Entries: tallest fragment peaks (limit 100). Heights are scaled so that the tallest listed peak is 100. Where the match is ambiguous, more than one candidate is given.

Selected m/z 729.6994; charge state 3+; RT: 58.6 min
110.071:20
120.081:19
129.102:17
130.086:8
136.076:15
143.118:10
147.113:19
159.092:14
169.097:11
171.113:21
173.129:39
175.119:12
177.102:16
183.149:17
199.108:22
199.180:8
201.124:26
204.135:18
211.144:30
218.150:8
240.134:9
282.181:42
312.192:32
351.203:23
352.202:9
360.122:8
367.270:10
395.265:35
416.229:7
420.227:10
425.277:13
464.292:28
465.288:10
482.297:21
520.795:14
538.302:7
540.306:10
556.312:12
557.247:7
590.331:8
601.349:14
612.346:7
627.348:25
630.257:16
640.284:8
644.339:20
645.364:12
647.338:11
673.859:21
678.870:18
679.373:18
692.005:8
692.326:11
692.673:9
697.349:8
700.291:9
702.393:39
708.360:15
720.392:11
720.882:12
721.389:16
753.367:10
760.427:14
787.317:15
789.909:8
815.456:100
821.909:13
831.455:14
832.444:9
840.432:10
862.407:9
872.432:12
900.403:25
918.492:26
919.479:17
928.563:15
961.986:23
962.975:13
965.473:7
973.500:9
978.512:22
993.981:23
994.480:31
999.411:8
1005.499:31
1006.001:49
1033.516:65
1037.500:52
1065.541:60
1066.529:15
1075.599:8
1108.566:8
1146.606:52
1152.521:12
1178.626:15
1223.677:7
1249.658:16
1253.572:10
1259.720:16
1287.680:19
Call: ISGWTHAM[+15.9949]PDM[+15.9949]IITHLFGK
Est. probability: 99%
Other candidates: nothing close
Mods: oxidation on M8 and oxidation on M11 | Formula: C99H151N25O27S2 | Monoisotopic mass: 2186.0653 Da | Error: +5.1 ppm | Intensity explained: 39% | Bond coverage: 15 of 18 | Order not fixed by the main ion series: H6-A7, P9-D10
Identified fragments:
* 110.071 = H immonium
* 120.081 = F immonium
* 129.102 = y1-H2O
* 130.086 = y1-NH3
* 147.113 = y1
* 159.092 = W immonium
* 173.129 = a2
* 201.124 = b2
* 204.135 = y2
* 240.134 = b3-H2O
* 351.203 = y3
* 360.122 = int. M[+15.9949]PD
* 464.292 = y4
* 538.302 = y9++
* 601.349 = y5
* 612.346 = y11-CH4SO++
* 644.339 = y11++
* 692.005 = y18+++
* 702.393 = y6
* 708.360 = precursor-CH4SO+++
* 753.367 = b7
* 789.909 = y14-CH4SO++
* 821.909 = y14++
* 840.432 = y15-CH4SO++
* 862.407 = b15++
* 872.432 = y15++
* 900.403 = b8
* 928.563 = y8
* 961.986 = y17-CH4SO++
* 965.473 = y16++
* 993.981 = y17++
* 994.480 = y17++ 13C
* 1005.499 = y18-CH4SO++
* 1006.001 = y18-CH4SO++ 13C
* 1037.500 = y18++
* 1075.599 = y9
* 1223.677 = y11-CH4SO
* 1287.680 = y11
Further peaks fit a co-eluting peptide: TPILDSALEETLR [z=2] - y1 175.119, b2 199.108, b3 312.192, b4 425.277, b5 540.306, y5 647.338, y7 831.455, y8 918.492, y9 1033.516, y10 1146.606

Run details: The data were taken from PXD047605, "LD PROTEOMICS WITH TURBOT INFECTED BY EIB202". The sample under study is from Scophthalmus maximus. The sample: material: liver lipid droplets; time: 48 hours post-injection; treatment: PBS injection (control). Cleavage enzyme: trypsin. The fragmentation method was HCD, and the measurements were made on Q Exactive HF.